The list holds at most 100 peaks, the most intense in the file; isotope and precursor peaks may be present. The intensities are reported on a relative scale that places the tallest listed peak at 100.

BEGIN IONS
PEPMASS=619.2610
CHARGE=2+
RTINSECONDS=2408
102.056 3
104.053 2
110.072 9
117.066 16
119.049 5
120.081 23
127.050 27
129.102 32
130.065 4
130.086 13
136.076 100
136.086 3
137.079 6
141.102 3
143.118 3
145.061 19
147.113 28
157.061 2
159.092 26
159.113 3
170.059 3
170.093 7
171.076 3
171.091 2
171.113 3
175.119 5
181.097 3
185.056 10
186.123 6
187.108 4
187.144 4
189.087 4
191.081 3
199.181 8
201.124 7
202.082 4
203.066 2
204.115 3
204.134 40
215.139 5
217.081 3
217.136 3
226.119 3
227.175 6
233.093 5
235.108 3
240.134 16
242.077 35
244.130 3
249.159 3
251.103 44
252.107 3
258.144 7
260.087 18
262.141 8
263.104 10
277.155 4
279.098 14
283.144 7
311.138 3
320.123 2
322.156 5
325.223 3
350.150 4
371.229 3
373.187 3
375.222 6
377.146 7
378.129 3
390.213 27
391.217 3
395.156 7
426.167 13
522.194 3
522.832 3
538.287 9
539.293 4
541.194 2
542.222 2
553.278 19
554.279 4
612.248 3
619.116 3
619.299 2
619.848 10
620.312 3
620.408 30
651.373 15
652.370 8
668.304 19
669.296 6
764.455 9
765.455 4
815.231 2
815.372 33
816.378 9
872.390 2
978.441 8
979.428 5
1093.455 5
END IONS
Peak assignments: y1 +K (147.113); y2 +G (204.134); y3 +W (390.213); y4 +Y (553.278); y5 +D (668.304); y6 +F (815.372); y7 +Y (978.441); y8 +D (1093.455); b2 +GS (145.061); b3 +D (260.087); y1-H2O (129.102); y1-NH3 (130.086); y2-H2O (186.123); y2-NH3 (187.108); y3-NH3 (373.187); b2-H2O (127.050); b3-H2O (242.077); a2 (117.066); internal-SD-H2O (185.056); internal-SD (203.066); internal-FD-CO (235.108); internal-DY-CO (251.103); internal-FD (263.104); internal-DY (279.098); internal-YF-CO (283.144); internal-YF (311.138); internal-YW-CO (322.156); internal-YW (350.150); internal-DYF (426.167); internal-DYWG (522.194); internal-DYFD (541.194); internal-FDYW (612.248); F immonium (120.081); Y immonium (136.076); W immonium (159.092); Y immonium 13C (137.079); internal-DY-CO 13C (252.107); y3 13C (391.217); y4 13C (554.279); y6 13C (816.378)
Sequence: GSDYFDYWGK
Probability correct: 0.99
PTMs: none
Elemental formula: C59H72N12O18
Precursor error: -1.1 ppm
Intensity explained: 68%
Bonds covered: 8 of 9
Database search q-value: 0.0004
Precursor neutral mass: 1236.507 Da
Residues whose order the peaks leave open: G1-S2

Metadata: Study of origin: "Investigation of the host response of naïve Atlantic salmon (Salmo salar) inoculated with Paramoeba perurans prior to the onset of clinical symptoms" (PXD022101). The sample was taken from Salmo salar. Conditions of this sample: material: blood serum. For digestion, trypsin was used. Fragment spectra were generated by HCD and measured on Q Exactive.